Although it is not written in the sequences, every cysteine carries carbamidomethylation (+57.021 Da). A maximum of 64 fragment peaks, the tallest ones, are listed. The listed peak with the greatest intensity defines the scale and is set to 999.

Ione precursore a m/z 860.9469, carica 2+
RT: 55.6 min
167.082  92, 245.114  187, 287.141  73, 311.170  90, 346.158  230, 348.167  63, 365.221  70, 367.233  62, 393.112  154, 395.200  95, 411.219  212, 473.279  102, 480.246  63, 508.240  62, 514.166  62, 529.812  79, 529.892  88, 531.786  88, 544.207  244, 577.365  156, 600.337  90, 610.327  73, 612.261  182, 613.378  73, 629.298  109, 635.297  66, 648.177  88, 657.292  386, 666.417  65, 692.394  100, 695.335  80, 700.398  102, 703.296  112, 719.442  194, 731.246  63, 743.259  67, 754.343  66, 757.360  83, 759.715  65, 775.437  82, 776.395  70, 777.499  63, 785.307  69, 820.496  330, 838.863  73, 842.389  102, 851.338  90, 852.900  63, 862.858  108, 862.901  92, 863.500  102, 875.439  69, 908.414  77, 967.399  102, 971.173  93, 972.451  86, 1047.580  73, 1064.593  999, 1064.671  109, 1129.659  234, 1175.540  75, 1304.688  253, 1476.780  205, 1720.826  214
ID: DMPAELPPGLVLAATPE
How sure: 99%
Other contenders: none in contention
Modified residues: none
Calculated mass: 1719.8753 Da
Precursor error: +2.3 ppm
Intensity explained: 37%
Backbone bonds with an ion: 8 of 16
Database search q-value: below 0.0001
Protein: Porphobilinogen deaminase (hemC, B8GXG1)
Taxon: Caulobacter vibrioides
Observed mass: 1719.879 Da
Specificity: one end was not made by the enzyme
Order taken from the database: D1-E5, P8-G9, V11-A13, P16-E17
Peak identities:
245.11	y2
346.16	y3
700.40	y7
1064.59	y11
544.21	b5
657.29	b6
754.34	b7
908.41	b9
1304.69	b13
1476.78	b15
629.30	a6
365.22	int. LPPG
367.23	int. PGLV

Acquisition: The material is from Caulobacter vibrioides NA1000. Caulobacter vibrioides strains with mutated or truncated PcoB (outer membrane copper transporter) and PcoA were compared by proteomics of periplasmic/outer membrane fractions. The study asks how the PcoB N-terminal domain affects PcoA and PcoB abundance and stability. Sample conditions: strain: NA1000; medium: PYE. Digestion protease: trypsin. The spectra were recorded on timsTOF Pro.